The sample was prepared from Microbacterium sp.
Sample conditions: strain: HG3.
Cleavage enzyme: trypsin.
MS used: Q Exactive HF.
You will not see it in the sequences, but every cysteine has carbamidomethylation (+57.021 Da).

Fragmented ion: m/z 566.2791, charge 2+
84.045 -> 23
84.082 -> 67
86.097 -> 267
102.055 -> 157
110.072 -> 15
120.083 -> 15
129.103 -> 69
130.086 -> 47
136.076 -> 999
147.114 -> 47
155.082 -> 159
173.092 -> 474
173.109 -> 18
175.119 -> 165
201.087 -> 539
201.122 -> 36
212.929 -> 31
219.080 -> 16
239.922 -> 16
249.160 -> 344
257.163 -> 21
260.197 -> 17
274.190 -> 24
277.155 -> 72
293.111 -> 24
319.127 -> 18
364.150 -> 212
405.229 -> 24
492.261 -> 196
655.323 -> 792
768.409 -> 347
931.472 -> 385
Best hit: AEYIYSMVR
How sure: 99%
Molecular formula: C51H78N12O15S
Calculated mass: 1130.5430 Da
Mass error: +0.5 ppm
Intensity explained: 90%
Observed mass: 1130.544 Da
Order not fixed by the main ion series: A1-E2
Peaks accounted for: 84.05 is immonium E-H2O, 86.10 is immonium L/I, 102.06 is immonium E, 136.08 is immonium Y, 173.09 is a2, 175.12 is y1, 201.09 is b2, 219.08 is int. SM, 249.16 is int. YI-CO, 257.16 is y2-NH3, 274.19 is y2, 277.16 is int. YI, 293.11 is int. EY, 364.15 is b3, 405.23 is y3, 492.26 is y4, 655.32 is y5, 768.41 is y6, 931.47 is y7